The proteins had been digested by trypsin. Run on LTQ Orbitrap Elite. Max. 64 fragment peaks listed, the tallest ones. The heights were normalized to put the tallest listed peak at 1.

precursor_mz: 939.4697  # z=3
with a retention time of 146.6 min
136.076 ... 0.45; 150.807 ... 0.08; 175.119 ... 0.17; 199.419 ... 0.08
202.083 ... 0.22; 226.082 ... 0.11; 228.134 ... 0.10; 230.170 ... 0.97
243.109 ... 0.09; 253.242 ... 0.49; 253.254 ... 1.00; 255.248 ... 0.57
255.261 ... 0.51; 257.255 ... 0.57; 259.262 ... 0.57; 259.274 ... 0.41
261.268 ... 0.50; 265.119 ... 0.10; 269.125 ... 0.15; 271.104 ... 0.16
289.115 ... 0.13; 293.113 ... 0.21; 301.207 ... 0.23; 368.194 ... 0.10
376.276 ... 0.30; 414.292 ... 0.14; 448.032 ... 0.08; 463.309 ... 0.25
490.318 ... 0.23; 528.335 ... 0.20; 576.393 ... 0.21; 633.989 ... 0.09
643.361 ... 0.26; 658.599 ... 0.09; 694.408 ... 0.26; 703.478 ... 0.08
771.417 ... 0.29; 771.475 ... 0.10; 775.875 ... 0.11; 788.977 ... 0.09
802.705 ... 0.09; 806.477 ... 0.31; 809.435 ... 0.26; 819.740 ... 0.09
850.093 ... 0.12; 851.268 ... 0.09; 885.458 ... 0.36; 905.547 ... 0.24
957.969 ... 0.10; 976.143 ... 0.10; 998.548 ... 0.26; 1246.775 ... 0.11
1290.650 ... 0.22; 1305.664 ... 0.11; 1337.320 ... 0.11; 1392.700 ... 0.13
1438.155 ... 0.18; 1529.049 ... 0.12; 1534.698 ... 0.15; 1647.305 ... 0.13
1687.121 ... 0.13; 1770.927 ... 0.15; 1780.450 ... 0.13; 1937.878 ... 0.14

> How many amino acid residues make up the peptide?
Length: 20 residues.

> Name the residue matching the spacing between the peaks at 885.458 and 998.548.
The observed gap, 113.090, agrees with the residue mass of leucine or isoleucine (L/I), 113.084.

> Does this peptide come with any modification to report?
Yes, the peptide has a TMT 6/10/11-plex tag on the N-terminus and a TMT 6/10/11-plex tag on K20.

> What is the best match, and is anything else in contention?
  [+229.1629]-AINDQNLYEIQNAYENGFNK[+229.1629] [good]

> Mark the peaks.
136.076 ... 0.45 imm Y; 150.807 ... 0.08 n/a; 175.119 ... 0.17 n/a; 199.419 ... 0.08 n/a
202.083 ... 0.22 n/a; 226.082 ... 0.11 n/a; 228.134 ... 0.10 n/a; 230.170 ... 0.97 whole tag
243.109 ... 0.09 n/a; 253.242 ... 0.49 n/a; 253.254 ... 1.00 n/a; 255.248 ... 0.57 n/a
255.261 ... 0.51 n/a; 257.255 ... 0.57 n/a; 259.262 ... 0.57 n/a; 259.274 ... 0.41 n/a
261.268 ... 0.50 n/a; 265.119 ... 0.10 n/a; 269.125 ... 0.15 n/a; 271.104 ... 0.16 n/a
289.115 ... 0.13 n/a; 293.113 ... 0.21 n/a; 301.207 ... 0.23 b_1+; 368.194 ... 0.10 n/a
376.276 ... 0.30 y_1+; 414.292 ... 0.14 b_2+; 448.032 ... 0.08 n/a; 463.309 ... 0.25 n/a
490.318 ... 0.23 y_2+; 528.335 ... 0.20 b_3+; 576.393 ... 0.21 n/a; 633.989 ... 0.09 n/a
643.361 ... 0.26 b_4+; 658.599 ... 0.09 n/a; 694.408 ... 0.26 y_4+; 703.478 ... 0.08 n/a
771.417 ... 0.29 b_5+; 771.475 ... 0.10 n/a; 775.875 ... 0.11 n/a; 788.977 ... 0.09 n/a
802.705 ... 0.09 n/a; 806.477 ... 0.31 n/a; 809.435 ... 0.26 n/a; 819.740 ... 0.09 n/a
850.093 ... 0.12 n/a; 851.268 ... 0.09 n/a; 885.458 ... 0.36 b_6+; 905.547 ... 0.24 n/a
957.969 ... 0.10 y_14-NH3++; 976.143 ... 0.10 n/a; 998.548 ... 0.26 b_7+; 1246.775 ... 0.11 n/a
1290.650 ... 0.22 b_9+; 1305.664 ... 0.11 n/a; 1337.320 ... 0.11 n/a; 1392.700 ... 0.13 n/a
1438.155 ... 0.18 n/a; 1529.049 ... 0.12 n/a; 1534.698 ... 0.15 n/a; 1647.305 ... 0.13 n/a
1687.121 ... 0.13 n/a; 1770.927 ... 0.15 n/a; 1780.450 ... 0.13 n/a; 1937.878 ... 0.14 n/a